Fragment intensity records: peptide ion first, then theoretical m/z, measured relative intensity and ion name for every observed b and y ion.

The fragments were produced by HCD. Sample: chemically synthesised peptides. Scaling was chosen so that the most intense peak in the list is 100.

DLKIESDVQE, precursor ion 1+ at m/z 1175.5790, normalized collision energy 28
276.119	28	y2
357.213	43	b3
470.297	97	b4
599.340	93	b5
686.372	39	b6
801.399	89	b7
819.373	15	y7
900.467	100	b8
947.468	23	y8
1028.526	69	b9
1060.552	17	y9

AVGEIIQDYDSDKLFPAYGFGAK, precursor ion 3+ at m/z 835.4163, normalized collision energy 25
171.113	25	b2
228.134	9	b3
275.171	3	y3
357.177	27	b4
405.711	13	y8++
422.240	1	y4
470.261	20	b5
479.261	4	y5
583.345	8	b6
599.835	3	y11++
642.325	3	y6
657.348	1	y12++
700.864	4	y13++
711.404	3	b7
713.362	3	y7
758.378	4	y14++
774.383	5	b14++
810.414	46	y8
826.430	4	b8
839.909	10	y15++
847.917	3	b15++
897.423	20	y16++
957.483	13	y9
961.452	44	y17++
1017.994	84	y18++
1070.567	4	y10
1074.536	51	y19++
1139.057	9	y20++
1167.568	100	y21++
1198.662	1	y11
1306.580	1	b12
1400.721	1	y13

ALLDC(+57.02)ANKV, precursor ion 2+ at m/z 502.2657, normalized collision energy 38
118.086	9	y1
185.128	100	b2
246.181	41	y2
298.213	4	b3
360.224	34	y3
410.205	2	y7++
413.239	4	b4
431.261	20	y4
591.292	40	y5
706.319	51	y6
819.403	37	y7

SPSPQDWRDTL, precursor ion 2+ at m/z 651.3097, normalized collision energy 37
132.102	6	y1
185.092	66	b2
272.124	18	b3
504.278	8	y4
515.751	33	y8++
559.267	3	y9++
607.794	2	y10++
690.357	100	y5
798.342	5	b7
805.384	43	y6
933.442	39	y7
1030.495	94	y8
1117.527	46	y9

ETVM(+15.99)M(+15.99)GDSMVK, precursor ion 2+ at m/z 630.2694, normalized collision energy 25
147.113	49	y1
231.098	11	b2
246.181	22	y2
377.222	11	y3
464.254	27	y4
465.690	100	y8++
477.201	3	b4
515.224	74	y9++
565.748	17	y10++
579.281	10	y5
636.302	76	y6
783.338	73	y7
930.373	77	y8
1029.441	24	y9
1113.426	5	b10